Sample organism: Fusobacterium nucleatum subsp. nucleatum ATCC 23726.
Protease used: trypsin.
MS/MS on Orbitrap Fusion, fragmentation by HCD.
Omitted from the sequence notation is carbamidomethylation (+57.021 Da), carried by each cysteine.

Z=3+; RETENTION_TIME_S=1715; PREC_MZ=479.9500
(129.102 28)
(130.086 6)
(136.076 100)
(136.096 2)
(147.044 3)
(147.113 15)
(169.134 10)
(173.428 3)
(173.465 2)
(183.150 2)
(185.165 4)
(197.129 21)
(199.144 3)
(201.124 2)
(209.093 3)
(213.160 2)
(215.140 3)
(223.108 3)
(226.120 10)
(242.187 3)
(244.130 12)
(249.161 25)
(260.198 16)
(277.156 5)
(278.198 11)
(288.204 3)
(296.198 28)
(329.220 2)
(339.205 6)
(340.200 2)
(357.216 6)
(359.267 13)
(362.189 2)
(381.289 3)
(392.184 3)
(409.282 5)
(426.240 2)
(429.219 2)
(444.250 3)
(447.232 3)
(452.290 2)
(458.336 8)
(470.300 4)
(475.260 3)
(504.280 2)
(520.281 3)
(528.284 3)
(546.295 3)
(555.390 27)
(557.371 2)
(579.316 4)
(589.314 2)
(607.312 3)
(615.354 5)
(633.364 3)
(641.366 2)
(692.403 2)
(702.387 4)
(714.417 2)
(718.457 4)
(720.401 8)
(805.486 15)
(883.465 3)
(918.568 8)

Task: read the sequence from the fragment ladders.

The precursor's neutral mass is 1436.828 Da, given m/z 479.9500 and charge 3+.

y series, reading in from the C-terminus, initial value water plus a proton (19.018):
y1 147.113: +128.095 = K
y2 260.198: +113.085 = L/I
y3 359.267: +99.069 = V
y4 458.336: +99.069 = V
y5 555.390: +97.054 = P
y6 718.457: +163.067 = Y
y7 805.486: +87.029 = S
y8 918.568: +113.082 = L/I
Step from the last y ion to MH+: 519.27 = residues not identified by this step

b series (read from the N-terminus; start 1.007, a proton):
b2 277.156: +276.149 = possibly L/I + Y (order not shown)
b3 392.184: +115.028 = D
b4 520.281: +128.097 = K
b5 633.364: +113.083 = L/I
b6 720.401: +87.037 = S
b7 883.465: +163.064 = Y

Combined: <276.149>DKLSYPVVLK. These steps give only the mass of each gap. Mass does not tell L from I, so L stands for either.

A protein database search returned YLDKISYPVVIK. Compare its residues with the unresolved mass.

The gap of 276.149 is YL, calculated 276.147.
Calculated mass 1436.828 Da; observed 1436.828 Da.

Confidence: 99%
Assignments: {"136.076": "imm Y", "296.198": "internal-PVV", "129.102": "y1-H2O", "555.390": "y5", "249.161": "a2", "197.129": "internal-PV", "260.198": "y2", "147.113": "y1", "805.486": "y7", "359.267": "y3", "244.130": "internal-DK", "278.198": "y5²⁺", "169.134": "internal-PV-CO", "458.336": "y4", "918.568": "y8", "720.401": "b6", "130.086": "y1-NH3", "357.216": "internal-LDK", "277.156": "b2", "409.282": "internal-PVVI", "615.354": "b5-H2O", "185.165": "internal-VI-CO", "470.300": "internal-LDKI", "702.387": "b6-H2O", "718.457": "y6", "392.184": "b3", "633.364": "b5", "444.250": "internal-DKIS", "242.187": "y2-H2O", "883.465": "b7", "520.281": "b4", "199.144": "internal-VV", "329.220": "internal-KIS", "692.403": "a6", "201.124": "internal-IS", "213.160": "internal-VI"}